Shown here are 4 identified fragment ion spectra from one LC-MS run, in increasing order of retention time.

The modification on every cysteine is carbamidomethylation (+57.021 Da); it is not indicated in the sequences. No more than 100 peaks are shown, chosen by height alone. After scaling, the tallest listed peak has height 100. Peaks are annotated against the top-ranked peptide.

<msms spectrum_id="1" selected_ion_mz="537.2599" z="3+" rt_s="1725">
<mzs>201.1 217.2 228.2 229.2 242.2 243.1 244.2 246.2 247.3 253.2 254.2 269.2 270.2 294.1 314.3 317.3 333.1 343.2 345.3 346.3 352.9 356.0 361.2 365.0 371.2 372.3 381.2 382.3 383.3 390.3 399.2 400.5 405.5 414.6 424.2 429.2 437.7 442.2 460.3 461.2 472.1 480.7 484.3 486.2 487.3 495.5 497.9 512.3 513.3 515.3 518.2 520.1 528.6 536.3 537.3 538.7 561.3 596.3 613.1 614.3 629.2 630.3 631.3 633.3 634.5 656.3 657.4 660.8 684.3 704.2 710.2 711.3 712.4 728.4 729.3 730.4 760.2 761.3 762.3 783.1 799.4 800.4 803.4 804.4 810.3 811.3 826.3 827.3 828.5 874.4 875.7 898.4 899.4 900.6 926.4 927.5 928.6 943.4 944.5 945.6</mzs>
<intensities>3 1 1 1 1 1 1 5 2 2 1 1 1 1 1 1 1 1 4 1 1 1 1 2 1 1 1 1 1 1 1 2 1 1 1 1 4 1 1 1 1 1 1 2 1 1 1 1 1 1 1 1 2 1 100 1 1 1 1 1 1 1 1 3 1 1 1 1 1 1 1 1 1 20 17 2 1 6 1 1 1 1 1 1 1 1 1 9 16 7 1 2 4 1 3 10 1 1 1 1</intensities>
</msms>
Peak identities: 201.1 y3++; 244.2 a3; 382.3 y3-H2O; 400.5 y3
Peptide: GTIATGDSFMNDPKR
Probability: 0.90
Monoisotopic mass: 1608.7566 Da
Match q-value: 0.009
Order not fixed by the main ion series: G1-D12, P13-R15

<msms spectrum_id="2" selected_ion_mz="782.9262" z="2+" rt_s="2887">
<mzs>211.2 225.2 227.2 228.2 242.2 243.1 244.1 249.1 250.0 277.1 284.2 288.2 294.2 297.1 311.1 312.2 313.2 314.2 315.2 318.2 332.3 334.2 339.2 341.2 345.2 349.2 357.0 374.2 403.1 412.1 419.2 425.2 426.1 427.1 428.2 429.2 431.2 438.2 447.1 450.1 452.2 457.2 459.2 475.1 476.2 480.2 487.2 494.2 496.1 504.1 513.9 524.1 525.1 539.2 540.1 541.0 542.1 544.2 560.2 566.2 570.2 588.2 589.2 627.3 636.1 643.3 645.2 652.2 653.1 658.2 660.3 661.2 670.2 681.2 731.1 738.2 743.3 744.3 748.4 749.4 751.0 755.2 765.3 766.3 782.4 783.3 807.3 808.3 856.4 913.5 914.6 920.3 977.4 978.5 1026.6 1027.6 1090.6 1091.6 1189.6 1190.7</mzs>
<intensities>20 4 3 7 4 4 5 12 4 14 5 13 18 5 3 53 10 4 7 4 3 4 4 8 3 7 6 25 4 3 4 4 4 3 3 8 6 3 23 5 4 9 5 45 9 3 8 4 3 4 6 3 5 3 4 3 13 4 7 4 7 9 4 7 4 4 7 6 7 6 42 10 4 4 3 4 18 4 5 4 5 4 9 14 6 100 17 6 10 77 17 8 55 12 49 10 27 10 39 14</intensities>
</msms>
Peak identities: 244.1 y2-H2O; 284.2 a3; 294.2 b3-H2O; 312.2 b3; 349.2 y3; 447.1 a4; 450.1 y4; 457.2 b4-H2O; 475.1 b4; 476.2 b4 13C; 560.2 a5; 570.2 b5-H2O; 588.2 b5; 589.2 b5 13C; 643.3 y6-NH3; 645.2 b6; 660.3 y6; 661.2 y6 13C; 807.3 y7; 808.3 y7 13C; 920.3 y8; 977.4 y9; 978.5 y9 13C; 1090.6 y10; 1091.6 y10 13C
Peptide: TPIYIGIM[+15.9949]PLTSSR
Probability: 0.99
Monoisotopic mass: 1563.8331 Da
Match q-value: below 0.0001
Order not fixed by the main ion series: T1-I3, P9-L10, S12-R14

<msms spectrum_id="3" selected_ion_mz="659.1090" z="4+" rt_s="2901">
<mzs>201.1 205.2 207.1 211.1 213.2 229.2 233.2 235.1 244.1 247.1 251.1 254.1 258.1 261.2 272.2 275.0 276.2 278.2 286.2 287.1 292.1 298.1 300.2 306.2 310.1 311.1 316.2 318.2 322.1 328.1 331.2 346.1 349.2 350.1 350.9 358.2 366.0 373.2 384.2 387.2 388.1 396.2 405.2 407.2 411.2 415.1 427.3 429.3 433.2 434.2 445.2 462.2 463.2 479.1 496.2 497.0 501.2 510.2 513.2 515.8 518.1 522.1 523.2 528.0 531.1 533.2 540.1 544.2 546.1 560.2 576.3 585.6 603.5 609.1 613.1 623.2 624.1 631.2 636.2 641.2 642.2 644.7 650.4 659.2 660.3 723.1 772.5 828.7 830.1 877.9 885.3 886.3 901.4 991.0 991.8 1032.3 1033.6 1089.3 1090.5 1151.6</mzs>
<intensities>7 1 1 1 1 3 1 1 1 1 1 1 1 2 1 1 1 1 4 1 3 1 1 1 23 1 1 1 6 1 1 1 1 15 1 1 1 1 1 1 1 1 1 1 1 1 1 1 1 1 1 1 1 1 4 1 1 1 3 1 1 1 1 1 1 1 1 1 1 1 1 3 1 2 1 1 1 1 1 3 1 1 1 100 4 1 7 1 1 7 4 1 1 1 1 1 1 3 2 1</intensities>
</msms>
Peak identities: 244.1 a3; 310.1 y5-H2O++ or y5-NH3++; 585.6 y16+++; 772.5 y14++; 877.9 y16++; 901.4 y8; 1151.6 y10
Peptide: ALSFAYNIPLVGVHHIAGHIYANR
Probability: 0.99
Monoisotopic mass: 2632.4027 Da
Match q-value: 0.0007
Order not fixed by the main ion series: A1-I8, P9-L10, V11-H14, H15-I16, A17-R24

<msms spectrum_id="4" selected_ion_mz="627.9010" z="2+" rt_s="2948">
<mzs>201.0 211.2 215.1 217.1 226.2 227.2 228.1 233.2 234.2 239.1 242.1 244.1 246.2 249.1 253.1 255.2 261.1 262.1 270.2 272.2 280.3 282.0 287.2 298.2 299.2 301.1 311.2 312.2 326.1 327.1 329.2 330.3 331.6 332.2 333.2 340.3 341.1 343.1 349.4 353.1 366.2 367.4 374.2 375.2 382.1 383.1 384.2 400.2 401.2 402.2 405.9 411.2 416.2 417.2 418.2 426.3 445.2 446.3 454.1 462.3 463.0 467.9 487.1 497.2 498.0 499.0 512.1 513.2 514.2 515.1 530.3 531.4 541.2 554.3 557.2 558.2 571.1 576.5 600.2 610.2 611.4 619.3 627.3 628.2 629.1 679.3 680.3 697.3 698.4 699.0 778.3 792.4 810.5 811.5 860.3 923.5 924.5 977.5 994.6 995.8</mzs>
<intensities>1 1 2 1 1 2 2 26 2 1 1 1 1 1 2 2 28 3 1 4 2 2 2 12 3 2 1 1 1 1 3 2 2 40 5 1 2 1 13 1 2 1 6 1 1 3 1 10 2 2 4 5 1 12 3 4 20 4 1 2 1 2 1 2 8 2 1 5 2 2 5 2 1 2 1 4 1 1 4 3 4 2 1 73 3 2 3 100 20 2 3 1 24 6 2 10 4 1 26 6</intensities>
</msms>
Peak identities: 233.2 a2; 261.1 b2; 272.2 y2; 332.2 b3; 349.4 y6++; 383.1 y3-NH3; 384.2 y3-NH3 13C; 400.2 y3; 401.2 y3 13C; 417.2 a4; 445.2 b4; 446.3 b4 13C; 462.3 y8++; 498.0 y9++; 513.2 y4; 514.2 y4 13C; 530.3 a5; 554.3 y10++; 558.2 b5; 600.2 y5; 680.3 y6-NH3; 697.3 y6; 698.4 y6 13C; 810.5 y7; 811.5 y7 13C; 923.5 y8; 924.5 y8 13C; 994.6 y9; 995.8 y9 13C
Peptide: FLALLPSLKPR
Probability: 0.99
Monoisotopic mass: 1253.7860 Da
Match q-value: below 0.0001
Order not fixed by the main ion series: P10-R11

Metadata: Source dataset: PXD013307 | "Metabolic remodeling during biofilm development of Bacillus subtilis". Sample source (organism): Bacillus subtilis subsp. subtilis NCIB 3610 = ATCC 6051 = DSM 10. Sample details: strain: NCIB 3610; material: pellicle biofilm cells; time: 32 h. enzyme=trypsin. Which fragmentation method? HCD. Expect fragment mass errors of up to 0.5 m/z.